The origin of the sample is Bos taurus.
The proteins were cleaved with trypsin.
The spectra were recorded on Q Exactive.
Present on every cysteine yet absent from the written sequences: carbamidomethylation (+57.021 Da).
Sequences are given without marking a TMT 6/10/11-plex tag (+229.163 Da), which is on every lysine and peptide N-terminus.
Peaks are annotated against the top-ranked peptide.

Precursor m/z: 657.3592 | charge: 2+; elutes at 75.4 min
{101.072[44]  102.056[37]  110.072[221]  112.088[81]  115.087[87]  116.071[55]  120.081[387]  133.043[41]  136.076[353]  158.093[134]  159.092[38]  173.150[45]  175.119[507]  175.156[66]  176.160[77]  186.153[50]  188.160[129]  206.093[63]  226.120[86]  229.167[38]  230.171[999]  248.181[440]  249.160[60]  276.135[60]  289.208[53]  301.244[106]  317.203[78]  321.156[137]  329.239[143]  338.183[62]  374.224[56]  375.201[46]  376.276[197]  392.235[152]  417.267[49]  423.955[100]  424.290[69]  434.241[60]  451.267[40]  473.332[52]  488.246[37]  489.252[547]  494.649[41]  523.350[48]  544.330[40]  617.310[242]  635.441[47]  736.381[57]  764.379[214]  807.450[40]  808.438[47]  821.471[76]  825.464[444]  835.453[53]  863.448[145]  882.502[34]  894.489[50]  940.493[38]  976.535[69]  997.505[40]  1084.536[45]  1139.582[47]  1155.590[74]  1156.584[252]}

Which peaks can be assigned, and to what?
101.07 is Q immonium | 112.09 is R-NH3 immonium | 120.08 is F immonium | 136.08 is Y immonium | 158.09 is y1-NH3 | 175.12 is y1 | 230.17 is whole tag | 276.14 is QF internal | 289.21 is a1 | 317.20 is b1 | 321.16 is y2-NH3 | 338.18 is y2 | 374.22 is b2 | 375.20 is QFV internal | 434.24 is y3-NH3 | 451.27 is y3 | 489.25 is b3 | 617.31 is b4 | 736.38 is a5 | 764.38 is b5 | 808.44 is y6-NH3 | 825.46 is y6 | 835.45 is a6 | 863.45 is b6 | 940.49 is y7 | 976.54 is b7 | 997.51 is y8

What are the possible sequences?
1) SGN[Deamidated]QFVLYR, probability 0.99

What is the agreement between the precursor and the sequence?
Calc. m/z 657.3562, error +4.6 ppm.